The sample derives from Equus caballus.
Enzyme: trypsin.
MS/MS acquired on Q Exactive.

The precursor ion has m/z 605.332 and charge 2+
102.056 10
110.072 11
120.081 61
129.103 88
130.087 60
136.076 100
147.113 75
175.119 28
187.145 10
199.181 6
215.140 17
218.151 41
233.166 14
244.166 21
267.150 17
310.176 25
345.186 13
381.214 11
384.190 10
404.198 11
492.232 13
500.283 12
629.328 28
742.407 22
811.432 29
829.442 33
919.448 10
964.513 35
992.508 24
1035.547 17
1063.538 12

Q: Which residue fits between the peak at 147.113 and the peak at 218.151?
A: The distance between the peaks is 71.038, which fits the residue mass of alanine (A), 71.037.

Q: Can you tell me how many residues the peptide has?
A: Its length is 10 residues.

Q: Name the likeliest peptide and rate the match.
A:
#1 RTEIELSYAK, 99%

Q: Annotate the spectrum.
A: {"immonium E": 102.06, "y1-H2O": 129.10, "y1-NH3": 130.09, "immonium Y": 136.08, "y1": 147.11, "y2": 218.15, "y3": 381.21, "b4": 500.28, "b5": 629.33, "b6": 742.41, "b7-H2O": 811.43, "b7": 829.44, "a8": 964.51, "b8": 992.51, "y9-H2O": 1035.55, "b9": 1063.54}

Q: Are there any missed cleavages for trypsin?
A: Total missed: 1 (after R1).